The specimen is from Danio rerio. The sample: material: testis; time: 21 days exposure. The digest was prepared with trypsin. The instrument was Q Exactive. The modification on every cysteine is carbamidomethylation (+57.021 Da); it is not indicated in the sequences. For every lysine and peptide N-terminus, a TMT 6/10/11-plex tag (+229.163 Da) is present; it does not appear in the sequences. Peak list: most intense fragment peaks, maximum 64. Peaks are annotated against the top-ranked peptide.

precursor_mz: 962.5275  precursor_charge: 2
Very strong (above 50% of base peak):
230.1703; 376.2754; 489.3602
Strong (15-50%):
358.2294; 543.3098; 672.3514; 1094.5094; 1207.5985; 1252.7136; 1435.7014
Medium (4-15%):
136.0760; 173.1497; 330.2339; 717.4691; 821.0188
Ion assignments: 136.0760: immonium Y, 230.1703: whole tag, 330.2339: a1, 358.2294: b1, 376.2754: y1, 489.3602: y2, 543.3098: b3, 672.3514: b4, 717.4691: y4, 1094.5094: b7, 1207.5985: b8, 1252.7136: y8, 1435.7014: b10
Sequences that fit:
#1 QGQEYQMLLDIK [99%]
PTMs: only the fixed ones; Monoisotopic mass: 1923.0541 Da; Error: -7.1 ppm; Cleavages seen: 7 of 11; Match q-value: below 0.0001; Neutral mass: 1923.040 Da; Stretches of unproven order: G2-Q3, Y5-M7, L9-D10